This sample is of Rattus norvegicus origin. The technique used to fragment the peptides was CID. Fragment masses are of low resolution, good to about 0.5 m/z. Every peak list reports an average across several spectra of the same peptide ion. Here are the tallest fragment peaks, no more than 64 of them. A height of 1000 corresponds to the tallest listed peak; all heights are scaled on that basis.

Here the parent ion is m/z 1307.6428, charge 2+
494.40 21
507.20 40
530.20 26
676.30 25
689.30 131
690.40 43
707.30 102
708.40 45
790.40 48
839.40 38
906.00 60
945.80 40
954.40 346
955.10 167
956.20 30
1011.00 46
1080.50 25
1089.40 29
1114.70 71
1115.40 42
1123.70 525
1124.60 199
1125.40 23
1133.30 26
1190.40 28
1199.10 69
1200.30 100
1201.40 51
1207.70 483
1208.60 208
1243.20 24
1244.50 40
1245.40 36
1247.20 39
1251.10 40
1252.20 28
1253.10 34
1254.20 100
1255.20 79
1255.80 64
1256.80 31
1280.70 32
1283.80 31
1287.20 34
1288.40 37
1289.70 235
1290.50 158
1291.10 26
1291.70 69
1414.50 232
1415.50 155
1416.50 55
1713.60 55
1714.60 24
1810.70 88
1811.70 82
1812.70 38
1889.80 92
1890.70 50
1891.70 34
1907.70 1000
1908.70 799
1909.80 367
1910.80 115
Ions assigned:
  676.30 y6
  839.40 y7
  1089.40 y9
  1190.40 y10
  1414.50 y12
  1713.60 y15
  1810.70 y16
  906.00 y16^2
  1907.70 y17
  954.40 y17^2
  1011.00 y18^2
  1123.70 y20^2
  1207.70 y22^2
  1251.10 y23^2
  707.30 b7
  1200.30 b12
  1889.80 y17-H2O
  689.30 b7-H2O
  690.40 b7-H2O isotope
  708.40 b7 isotope
  1201.40 b12 isotope
  1415.50 y12 isotope
  1714.60 y15 isotope
  1811.70 y16 isotope
  1908.70 y17 isotope
Candidate sequences: {"LSPAPQLPPPSDSHTSYYSESVVR": "99%"}
PTMs: none | Chemical formula: C116H176N30O39 | Explained intensity: 62% | Residues whose order the peaks leave open: P3-A4, P5-Q6, P10-D12, S13-H14, S16-Y17, S19-R24